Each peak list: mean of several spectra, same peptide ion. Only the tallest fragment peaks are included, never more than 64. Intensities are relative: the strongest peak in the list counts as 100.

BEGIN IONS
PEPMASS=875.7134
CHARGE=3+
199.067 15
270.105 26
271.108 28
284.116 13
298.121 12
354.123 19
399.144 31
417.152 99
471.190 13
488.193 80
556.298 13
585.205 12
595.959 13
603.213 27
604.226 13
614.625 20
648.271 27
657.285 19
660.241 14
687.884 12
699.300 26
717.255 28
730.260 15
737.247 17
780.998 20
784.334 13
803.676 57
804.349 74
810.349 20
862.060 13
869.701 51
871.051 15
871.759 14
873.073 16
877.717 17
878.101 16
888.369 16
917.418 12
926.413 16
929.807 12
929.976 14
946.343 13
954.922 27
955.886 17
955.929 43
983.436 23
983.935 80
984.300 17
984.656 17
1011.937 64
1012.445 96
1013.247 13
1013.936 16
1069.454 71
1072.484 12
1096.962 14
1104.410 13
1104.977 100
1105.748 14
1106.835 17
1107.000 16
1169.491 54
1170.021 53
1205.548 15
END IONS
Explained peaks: b2-18 (199.07), b3-18 (270.11), b4-18 (399.14), b4 (417.15), b5 (488.19), b6-18 (585.21), b6 (603.21), b6 M+1 (604.23), y11(2+) (648.27), b7 (660.24), b8 (717.26), y24(3+) (803.68), parent-18(3+) (869.70), y17-18(2+) (917.42), y17(2+) (926.41), b11 (946.34), y18(2+) (954.92), y19(2+) (983.44), y20(2+) (1011.94), y20(2+) M+1 (1012.45), y21(2+) (1069.45), y22(2+) (1104.98), y23(2+) (1169.49)
Top hit: DTAEADGGGGDLAVTHLDSTDDFMSK, 90%
Chemical formula: C107H165N29O46S
Share of listed intensity explained: 53%
Stretches of unproven order: D1-T2, G10-D11, L12-T15, H16-K26

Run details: The sample originates from Zea mays. The fragments were produced by CID.